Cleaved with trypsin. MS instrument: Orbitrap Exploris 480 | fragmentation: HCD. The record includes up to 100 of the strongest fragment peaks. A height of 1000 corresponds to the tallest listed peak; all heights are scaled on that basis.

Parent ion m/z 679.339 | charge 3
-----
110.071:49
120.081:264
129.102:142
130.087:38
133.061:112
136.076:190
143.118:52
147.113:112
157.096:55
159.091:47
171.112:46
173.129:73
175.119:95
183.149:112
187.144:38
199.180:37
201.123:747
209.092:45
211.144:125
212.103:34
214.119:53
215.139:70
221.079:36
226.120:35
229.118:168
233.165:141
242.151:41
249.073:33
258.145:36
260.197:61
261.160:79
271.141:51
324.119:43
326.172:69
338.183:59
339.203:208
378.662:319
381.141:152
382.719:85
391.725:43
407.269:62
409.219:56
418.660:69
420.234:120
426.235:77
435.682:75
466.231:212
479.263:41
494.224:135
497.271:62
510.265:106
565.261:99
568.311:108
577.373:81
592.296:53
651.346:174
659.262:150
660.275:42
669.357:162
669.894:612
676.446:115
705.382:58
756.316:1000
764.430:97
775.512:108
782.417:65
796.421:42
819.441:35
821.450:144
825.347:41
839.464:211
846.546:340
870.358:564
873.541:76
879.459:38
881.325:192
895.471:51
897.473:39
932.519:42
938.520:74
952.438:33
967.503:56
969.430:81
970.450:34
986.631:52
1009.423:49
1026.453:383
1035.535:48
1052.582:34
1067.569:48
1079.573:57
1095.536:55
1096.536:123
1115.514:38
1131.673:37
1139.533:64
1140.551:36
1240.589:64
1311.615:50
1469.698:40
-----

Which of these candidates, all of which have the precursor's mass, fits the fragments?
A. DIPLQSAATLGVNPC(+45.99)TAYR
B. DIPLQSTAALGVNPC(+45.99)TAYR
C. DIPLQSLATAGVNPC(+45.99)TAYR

A fits best. Ion types: b and y; matched: 20 for A, 17 for B and 15 for C.

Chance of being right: 0.99
Fragment annotation:
  136.076 imm Y
  175.119 y1
  201.123 a2
  229.118 b2
  271.141 internal-GVN
  326.172 b3
  338.183 y2
  339.203 internal-PLQ
  378.662 y6(2+)
  409.219 y3
  426.235 internal-PLQS
  435.682 y7(2+)
  497.271 internal-PLQSA
  510.265 y4
  568.311 internal-PLQSAA
  659.262 y5
  756.316 y6
  796.421 b8
  870.358 y7
  879.459 b9-H2O
  897.473 b9
  969.430 y8
  1009.423 y9-NH3
  1026.453 y9
  1067.569 b11
  1139.533 y10
  1240.589 y11
  1311.615 y12
  1469.698 y14